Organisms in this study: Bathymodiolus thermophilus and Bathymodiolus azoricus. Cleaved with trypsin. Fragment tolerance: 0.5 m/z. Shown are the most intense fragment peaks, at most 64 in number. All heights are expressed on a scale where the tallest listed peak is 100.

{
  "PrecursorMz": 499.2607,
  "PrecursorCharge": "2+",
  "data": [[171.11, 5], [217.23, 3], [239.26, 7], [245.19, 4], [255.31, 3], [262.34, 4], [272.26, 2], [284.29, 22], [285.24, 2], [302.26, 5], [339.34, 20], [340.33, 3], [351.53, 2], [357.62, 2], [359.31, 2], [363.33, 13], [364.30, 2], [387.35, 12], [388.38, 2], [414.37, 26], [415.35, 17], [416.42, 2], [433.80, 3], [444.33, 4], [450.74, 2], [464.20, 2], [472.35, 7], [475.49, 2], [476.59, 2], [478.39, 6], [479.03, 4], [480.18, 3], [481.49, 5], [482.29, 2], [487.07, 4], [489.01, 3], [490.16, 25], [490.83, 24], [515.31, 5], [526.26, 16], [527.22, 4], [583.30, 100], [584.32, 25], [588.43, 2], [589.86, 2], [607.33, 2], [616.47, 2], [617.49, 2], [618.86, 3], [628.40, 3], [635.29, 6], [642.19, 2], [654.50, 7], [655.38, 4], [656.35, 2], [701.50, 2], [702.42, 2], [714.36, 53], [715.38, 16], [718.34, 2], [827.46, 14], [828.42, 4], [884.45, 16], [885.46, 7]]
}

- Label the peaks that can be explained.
  262.34 y2, 363.33 y3, 526.26 y4, 583.30 y5, 714.36 y6, 827.46 y7, 414.37 y7(2+), 884.45 y8, 171.11 b2, 284.29 b3, 472.35 b5, 635.29 b6, 245.19 y2-17, 387.35 a4, 444.33 a5, 490.16 parent-18(2+), 364.30 y3 13C, 527.22 y4 13C, 584.32 y5 13C, 715.38 y6 13C, 828.42 y7 13C, 885.46 y8 13C

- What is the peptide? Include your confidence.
  1) IGLMGYTSR: 0.99

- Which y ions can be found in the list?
  y2, y3, y4, y5, y6, y7 and y8.

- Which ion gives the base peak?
  Peak at m/z 583.30, assigned y5: the last 5 residues (GYTSR), charge 1+.

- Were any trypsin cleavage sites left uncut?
  Zero.